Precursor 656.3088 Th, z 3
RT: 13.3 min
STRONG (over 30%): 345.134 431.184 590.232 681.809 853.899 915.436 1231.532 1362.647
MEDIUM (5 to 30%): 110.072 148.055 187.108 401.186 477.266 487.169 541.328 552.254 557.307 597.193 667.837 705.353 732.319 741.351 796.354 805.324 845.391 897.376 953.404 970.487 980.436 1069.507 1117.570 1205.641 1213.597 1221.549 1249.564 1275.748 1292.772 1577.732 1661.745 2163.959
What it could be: {"DQM(ox)AQKSQSTQISQELE": "90%"}
Formula: C78H131N23O34S
Monoisotopic mass: 1965.8949 Da
Precursor error: +4.9 ppm
Explained intensity: 41%
Backbone bonds with an ion: 5 of 16
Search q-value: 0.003
Organism: Homo sapiens
Residues the ladder does not order: D1-Q5, K6-Q11, S13-Q14, L16-E17
Peak labels: 853.899: b15^2+, 915.436: b8-H2O, 681.809: b12^2+, 1231.532: b11-H2O, 1362.647: b12, 590.232: b5, 845.391: b15-NH3^2+, 741.351: b7-CH4SO, 1577.732: b14, 552.254: b10-H2O^2+, 1249.564: b11, 1221.549: a11

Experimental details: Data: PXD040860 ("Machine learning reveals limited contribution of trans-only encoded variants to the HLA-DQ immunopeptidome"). Sample origin: Homo sapiens. Conditions of this sample: run type: fraction series; strain: IHW09093; material: HLA-homozygous B lymphoblastoid cells; medium: RPMI with 15% fetal bovine serum and sodium pyruvate; extract: HLA-DQ-bound peptides (SPVL3 antibody affinity eluate); fraction: RP-HPLC fraction 18. The spectra come from peptides that were not subjected to protease digestion. Tandem mass spectra were obtained on TripleTOF 5600.